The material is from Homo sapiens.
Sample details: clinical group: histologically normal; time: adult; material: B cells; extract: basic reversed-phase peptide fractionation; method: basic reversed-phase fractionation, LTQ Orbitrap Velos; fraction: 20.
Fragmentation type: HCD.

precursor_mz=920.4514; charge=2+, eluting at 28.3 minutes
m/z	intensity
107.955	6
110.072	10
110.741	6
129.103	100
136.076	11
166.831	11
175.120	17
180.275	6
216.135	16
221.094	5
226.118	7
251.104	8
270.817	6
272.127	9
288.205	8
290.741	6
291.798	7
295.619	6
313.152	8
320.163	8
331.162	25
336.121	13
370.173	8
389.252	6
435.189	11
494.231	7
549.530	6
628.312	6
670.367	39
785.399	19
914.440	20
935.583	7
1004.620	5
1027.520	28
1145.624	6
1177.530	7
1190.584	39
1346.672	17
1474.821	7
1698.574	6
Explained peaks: 175.12 [y_1] | 288.21 [y_2] | 389.25 [y_3] | 670.37 [y_6] | 785.40 [y_7] | 914.44 [y_8] | 1027.52 [y_9] | 1190.58 [y_10] | 1346.67 [y_12] | 216.14 [b_2] | 331.16 [b_3] | 494.23 [b_4] | 313.15 [b_3-H2O] | 221.09 [YG internal] | 320.16 [YGV internal] | 336.12 [DYG internal] | 435.19 [DYGV internal] | 110.07 [immonium H] | 136.08 [immonium Y]
Potential peptides:
#1 SKDYGVYLEDSGHTLR, probability 0.99
Modifications: none
Mass error: +4.5 ppm
Intensity explained: 57%
Protein: Peroxiredoxin-4 (PRDX4, Q13162)
Organism: Homo sapiens
Observed mass: 1838.888 Da
Order taken from the database: S1-K2, G5-V6, S11-H13